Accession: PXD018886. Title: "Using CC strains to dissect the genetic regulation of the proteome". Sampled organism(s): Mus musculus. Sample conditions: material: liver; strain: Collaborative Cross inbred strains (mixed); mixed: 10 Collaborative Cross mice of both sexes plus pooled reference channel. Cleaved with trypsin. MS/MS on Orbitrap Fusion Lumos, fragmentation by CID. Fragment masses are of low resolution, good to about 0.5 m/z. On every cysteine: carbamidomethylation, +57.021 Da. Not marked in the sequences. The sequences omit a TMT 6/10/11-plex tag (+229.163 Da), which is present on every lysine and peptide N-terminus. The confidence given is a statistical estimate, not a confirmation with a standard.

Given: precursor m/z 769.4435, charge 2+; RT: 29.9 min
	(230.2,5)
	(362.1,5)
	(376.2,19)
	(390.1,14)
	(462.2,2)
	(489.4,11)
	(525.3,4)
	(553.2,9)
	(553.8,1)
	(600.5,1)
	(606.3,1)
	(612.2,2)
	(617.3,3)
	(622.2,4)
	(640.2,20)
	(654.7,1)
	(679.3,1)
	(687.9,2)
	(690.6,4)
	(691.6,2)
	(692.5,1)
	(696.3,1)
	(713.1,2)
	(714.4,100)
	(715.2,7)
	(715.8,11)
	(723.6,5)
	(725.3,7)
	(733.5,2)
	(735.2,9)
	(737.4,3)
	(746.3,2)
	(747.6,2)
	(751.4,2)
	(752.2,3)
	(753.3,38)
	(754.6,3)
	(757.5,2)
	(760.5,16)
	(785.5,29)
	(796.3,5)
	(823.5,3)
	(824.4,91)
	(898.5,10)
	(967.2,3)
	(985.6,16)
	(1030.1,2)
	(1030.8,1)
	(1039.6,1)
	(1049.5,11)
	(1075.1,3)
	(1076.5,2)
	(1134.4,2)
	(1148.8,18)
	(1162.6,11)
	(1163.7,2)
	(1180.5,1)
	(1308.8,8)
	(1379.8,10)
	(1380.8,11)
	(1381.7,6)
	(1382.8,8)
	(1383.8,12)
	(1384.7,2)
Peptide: CYSLAPQIK
Assignment confidence: almost certain, 99%
Chemical formula: C64[13C]8H118N14[15N]2O18S
Calculated monoisotopic mass: 1536.8740 Da
Precursor error: -1.0 ppm
Bonds covered: 8 of 8
Taxon: Mus musculus
Annotated peaks: y1 (376.2), y2 (489.4), y3 (617.3), y4 (714.4), y5 (785.5), y6 (898.5), y7 (985.6), y8 (1148.8), b1 (390.1), b2 (553.2), b3 (640.2), b4 (753.3), b5 (824.4), b7 (1049.5), b8 (1162.6), b3-18 (622.2), a1 (362.1), a2 (525.3), a3 (612.2), a4 (725.3), a5 (796.3), prec-18^2 (760.5), b8 13C (1163.7)